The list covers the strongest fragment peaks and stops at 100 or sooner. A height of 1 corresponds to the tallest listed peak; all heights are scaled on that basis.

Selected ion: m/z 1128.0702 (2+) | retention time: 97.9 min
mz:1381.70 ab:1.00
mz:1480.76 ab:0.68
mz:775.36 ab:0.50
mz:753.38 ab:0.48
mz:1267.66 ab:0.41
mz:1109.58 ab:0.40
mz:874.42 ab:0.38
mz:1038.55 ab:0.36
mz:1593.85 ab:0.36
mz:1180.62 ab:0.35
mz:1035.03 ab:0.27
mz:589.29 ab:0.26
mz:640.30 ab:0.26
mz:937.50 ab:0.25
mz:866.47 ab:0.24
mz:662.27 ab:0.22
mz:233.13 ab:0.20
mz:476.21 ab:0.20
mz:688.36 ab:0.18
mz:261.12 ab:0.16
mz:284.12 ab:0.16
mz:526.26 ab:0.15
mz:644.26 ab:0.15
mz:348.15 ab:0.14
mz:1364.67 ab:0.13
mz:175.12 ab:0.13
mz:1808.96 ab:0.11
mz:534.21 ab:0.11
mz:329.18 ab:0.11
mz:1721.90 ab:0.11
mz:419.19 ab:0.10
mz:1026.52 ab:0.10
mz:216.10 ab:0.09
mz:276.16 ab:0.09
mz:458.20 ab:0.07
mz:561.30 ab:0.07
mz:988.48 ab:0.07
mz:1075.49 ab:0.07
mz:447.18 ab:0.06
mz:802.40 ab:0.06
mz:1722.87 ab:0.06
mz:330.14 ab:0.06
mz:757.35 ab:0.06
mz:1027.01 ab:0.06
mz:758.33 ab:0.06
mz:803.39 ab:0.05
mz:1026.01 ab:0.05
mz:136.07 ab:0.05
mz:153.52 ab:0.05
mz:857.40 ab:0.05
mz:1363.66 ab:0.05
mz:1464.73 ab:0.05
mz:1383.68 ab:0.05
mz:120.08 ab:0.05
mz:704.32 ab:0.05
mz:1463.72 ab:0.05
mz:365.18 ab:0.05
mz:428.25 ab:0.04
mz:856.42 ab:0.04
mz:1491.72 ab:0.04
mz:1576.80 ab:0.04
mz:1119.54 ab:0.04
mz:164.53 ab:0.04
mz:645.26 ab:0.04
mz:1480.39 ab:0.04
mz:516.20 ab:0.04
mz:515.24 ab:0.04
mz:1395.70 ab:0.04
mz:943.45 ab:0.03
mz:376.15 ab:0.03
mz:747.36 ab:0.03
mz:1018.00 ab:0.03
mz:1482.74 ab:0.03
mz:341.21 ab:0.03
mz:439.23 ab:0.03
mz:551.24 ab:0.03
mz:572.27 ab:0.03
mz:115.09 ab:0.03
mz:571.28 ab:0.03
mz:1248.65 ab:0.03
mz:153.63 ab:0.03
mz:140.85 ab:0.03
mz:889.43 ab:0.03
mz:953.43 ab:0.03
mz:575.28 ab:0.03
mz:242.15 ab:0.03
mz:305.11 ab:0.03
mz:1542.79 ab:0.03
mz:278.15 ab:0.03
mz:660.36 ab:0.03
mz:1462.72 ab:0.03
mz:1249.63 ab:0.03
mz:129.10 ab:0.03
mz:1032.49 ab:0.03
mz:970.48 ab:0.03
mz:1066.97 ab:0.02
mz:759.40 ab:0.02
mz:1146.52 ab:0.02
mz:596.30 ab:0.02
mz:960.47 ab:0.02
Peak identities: 1381.70 = y(13) | 1480.76 = y(14) | 775.36 = b(7) | 753.38 = y(6) | 1267.66 = y(12) | 1109.58 = y(10) | 874.42 = b(8) | 1038.55 = y(9) | 1593.85 = y(15) | 1180.62 = y(11) | 1035.03 = y(19)(2+) | 589.29 = PYSQL internal | 640.30 = y(5) | 937.50 = y(8) | 866.47 = y(7) | 662.27 = b(6) | 233.13 = PY-CO internal | 476.21 = PYSQ internal | 688.36 = PYSQLV internal | 261.12 = PY internal | 284.12 = b(3) | 526.26 = y(4) | 644.26 = b(6)-H2O | 348.15 = PYS internal | 1364.67 = y(13)-NH3 | 175.12 = y(1) | 534.21 = b(5) | 329.18 = SQL internal | 1721.90 = y(16) | 419.19 = a(4) | 1026.52 = y(19)-NH3(2+) | 216.10 = SQ internal | 276.16 = y(2) | 1075.49 = b(10) | 447.18 = b(4) | 330.14 = PYS-H2O internal | 757.35 = b(7)-H2O | 758.33 = b(7)-NH3 | 136.07 = immonium Y | 857.40 = b(8)-NH3 | 428.25 = SQLV internal | 856.42 = b(8)-H2O | 1119.54 = precursor-NH3(2+) | 516.20 = b(5)-H2O | 376.15 = DPY internal | 747.36 = a(7) | 341.21 = QLV internal | 439.23 = y(3) | 242.15 = QL internal | 1249.63 = y(12)-H2O
Putative IDs: {"ADPYSQLVNSAATAILNSYTR": "confident"}
Mods: none
Elemental formula: C98H155N27O34
Precursor error: +1.3 ppm
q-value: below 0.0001
Neutral mass: 2254.126 Da
Residues the ladder does not order: A1-D2

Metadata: The origin of the sample is Marchantia polymorpha. Experimental condition: run type: fraction series; material: thallus with rhizoids; pooled conditions: Tak-1, Tak-2, Mpfer-1, Mpmri-1; extract: strong cation exchange fractionation; fraction: SCX fraction 8. Proteins were cut into peptides with trypsin. MS instrument: Q Exactive Plus | fragmentation: HCD.